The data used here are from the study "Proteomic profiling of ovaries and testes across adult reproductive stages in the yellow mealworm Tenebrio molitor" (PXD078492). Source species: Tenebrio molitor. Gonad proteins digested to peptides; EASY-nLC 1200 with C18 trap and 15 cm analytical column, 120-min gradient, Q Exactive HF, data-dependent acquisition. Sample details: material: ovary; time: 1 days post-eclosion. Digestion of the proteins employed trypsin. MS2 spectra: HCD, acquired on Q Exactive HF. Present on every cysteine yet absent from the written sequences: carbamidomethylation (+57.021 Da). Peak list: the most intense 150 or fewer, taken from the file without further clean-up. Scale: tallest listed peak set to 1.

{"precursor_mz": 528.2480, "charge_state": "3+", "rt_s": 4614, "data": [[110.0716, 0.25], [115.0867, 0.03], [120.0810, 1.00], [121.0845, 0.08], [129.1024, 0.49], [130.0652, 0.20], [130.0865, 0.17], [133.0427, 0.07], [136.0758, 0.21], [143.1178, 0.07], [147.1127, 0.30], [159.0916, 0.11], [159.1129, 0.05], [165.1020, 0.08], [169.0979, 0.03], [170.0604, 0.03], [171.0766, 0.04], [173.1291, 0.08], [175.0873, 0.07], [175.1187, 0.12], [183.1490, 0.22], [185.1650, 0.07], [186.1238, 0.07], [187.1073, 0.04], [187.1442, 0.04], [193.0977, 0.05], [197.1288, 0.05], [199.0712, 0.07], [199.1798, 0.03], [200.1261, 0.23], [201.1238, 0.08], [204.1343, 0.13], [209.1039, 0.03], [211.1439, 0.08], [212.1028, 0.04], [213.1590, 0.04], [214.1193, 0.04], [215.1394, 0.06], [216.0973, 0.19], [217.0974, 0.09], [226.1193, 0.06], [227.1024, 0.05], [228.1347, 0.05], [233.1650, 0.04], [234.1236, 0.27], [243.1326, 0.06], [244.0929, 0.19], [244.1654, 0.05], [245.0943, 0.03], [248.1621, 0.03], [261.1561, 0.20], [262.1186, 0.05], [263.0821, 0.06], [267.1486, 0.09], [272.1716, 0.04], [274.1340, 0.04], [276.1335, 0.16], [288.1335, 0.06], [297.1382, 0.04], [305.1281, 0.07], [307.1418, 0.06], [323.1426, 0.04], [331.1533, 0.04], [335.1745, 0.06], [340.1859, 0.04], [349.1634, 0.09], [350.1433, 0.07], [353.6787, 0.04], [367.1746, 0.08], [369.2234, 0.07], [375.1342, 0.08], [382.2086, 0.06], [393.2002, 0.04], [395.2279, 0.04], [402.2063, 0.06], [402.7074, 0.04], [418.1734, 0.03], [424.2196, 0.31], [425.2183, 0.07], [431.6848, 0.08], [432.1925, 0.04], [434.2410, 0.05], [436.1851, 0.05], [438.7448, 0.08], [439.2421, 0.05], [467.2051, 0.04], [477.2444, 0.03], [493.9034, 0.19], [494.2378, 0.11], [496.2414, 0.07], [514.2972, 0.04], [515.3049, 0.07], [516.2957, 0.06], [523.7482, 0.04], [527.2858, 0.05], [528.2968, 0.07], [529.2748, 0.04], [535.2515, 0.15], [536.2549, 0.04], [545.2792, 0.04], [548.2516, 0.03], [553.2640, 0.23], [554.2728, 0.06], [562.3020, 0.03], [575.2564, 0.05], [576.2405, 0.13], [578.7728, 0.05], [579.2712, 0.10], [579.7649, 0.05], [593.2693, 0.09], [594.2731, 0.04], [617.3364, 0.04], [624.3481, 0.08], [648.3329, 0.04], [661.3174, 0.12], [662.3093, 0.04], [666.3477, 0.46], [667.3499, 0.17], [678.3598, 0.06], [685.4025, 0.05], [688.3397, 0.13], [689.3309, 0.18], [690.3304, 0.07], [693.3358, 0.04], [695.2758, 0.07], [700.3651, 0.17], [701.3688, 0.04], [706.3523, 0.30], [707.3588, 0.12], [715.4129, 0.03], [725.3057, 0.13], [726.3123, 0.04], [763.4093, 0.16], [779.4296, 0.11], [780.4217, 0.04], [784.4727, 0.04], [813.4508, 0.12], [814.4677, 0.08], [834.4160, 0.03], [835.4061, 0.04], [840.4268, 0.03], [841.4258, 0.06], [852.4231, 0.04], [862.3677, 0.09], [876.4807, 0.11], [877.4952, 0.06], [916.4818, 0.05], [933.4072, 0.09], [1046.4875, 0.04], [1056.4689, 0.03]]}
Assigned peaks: [(147.11, "y1"), (175.09, "y3²⁺"), (496.24, "y4"), (725.31, "y7"), (862.37, "y8"), (431.68, "y8²⁺"), (933.41, "y9"), (467.21, "y9²⁺"), (1046.49, "y10"), (523.75, "y10²⁺"), (661.32, "y12²⁺"), (262.12, "b2"), (129.10, "y1-H2O"), (130.09, "y1-NH3"), (578.77, "y11-H2O²⁺"), (579.27, "y11-NH3²⁺"), (840.43, "b7-H2O"), (535.25, "b10-H2O²⁺"), (234.12, "a2"), (110.07, "immonium H"), (120.08, "immonium F"), (121.08, "immonium F iso1"), (726.31, "y7 iso1")]
Suggested sequence: NFFQIAHGGDFSDK - secure, 99%
Mods: none
Matched intensity: 27%
Bond coverage: 8 of 13
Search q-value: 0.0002
Protein match: Apolipophorin (GEV33_014302, A0A8J6LD42)
Location: 1214-1227
Species: Tenebrio molitor
Measured neutral mass: 1581.722 Da
Residues the ladder does not order: N1-F2, F3-Q4, G8-D10, S12-D13
Likely also present: QTHPELPILEYGGK (3+, m/z 527.95): y2 204.13, y3 261.16, b3 367.17, y4 424.22, y5 553.26, b5 593.27, y6 666.35, b6 706.35, y7 779.43, y8 876.48, b8 916.48